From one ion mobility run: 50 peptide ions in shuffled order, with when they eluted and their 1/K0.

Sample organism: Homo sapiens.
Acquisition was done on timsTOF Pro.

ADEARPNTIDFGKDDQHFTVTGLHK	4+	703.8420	47.2	0.936
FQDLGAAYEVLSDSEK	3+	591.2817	72.2	0.907
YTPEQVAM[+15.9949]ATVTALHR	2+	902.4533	64.2	1.162
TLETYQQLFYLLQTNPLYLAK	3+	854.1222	108.5	1.054
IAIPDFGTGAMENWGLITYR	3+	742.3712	101.2	0.962
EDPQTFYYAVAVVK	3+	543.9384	73.3	0.824
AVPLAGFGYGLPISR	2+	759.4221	81.6	1.025
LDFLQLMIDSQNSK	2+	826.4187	93.0	1.043
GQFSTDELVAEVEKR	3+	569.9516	61.1	0.859
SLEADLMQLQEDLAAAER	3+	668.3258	101.8	0.917
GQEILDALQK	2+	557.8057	51.2	0.885
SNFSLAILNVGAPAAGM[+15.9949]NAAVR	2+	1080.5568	81.9	1.229
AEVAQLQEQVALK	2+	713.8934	50.3	0.982
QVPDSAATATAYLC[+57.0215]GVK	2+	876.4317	60.0	1.097
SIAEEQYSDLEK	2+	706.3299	40.6	1.004
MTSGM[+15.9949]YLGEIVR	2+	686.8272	55.5	0.976
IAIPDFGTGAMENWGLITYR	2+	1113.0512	101.2	1.222
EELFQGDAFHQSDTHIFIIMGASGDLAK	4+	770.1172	84.7	0.951
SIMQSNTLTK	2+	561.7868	32.2	0.880
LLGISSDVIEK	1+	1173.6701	60.4	1.224
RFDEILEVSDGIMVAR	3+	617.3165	77.5	0.930
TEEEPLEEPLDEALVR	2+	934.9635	72.8	1.131
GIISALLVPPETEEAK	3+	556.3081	79.1	0.792
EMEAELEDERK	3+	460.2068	27.1	0.775
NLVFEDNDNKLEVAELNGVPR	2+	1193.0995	70.4	1.288
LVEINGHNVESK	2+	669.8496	28.9	0.987
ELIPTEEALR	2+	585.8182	54.0	0.919
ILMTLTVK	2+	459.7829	54.7	0.807
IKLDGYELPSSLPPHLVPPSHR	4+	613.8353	67.7	0.910
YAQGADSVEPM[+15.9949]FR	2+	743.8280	40.9	0.990
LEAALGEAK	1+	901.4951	28.8	1.219
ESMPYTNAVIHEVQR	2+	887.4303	51.6	1.124
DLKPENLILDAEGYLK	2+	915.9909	92.0	1.147
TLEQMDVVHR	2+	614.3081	35.2	0.922
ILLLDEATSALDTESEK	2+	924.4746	82.9	1.141
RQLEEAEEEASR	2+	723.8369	21.7	0.969
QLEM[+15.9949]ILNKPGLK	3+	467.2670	43.0	0.782
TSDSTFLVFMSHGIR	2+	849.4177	74.1	1.150
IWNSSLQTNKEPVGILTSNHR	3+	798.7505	52.3	1.057
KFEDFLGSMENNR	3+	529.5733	57.1	0.801
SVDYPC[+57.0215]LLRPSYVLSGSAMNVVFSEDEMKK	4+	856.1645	90.3	0.999
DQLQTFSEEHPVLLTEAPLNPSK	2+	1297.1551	75.2	1.324
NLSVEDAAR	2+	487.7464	29.4	0.824
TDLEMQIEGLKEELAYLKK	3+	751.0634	83.1	0.985
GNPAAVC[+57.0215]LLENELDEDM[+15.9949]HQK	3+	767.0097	67.6	0.974
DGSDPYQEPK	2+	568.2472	23.7	0.887
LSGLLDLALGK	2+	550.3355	81.2	0.872
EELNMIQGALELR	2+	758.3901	78.0	1.029
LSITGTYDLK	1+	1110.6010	52.7	1.243
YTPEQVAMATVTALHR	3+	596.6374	73.1	0.905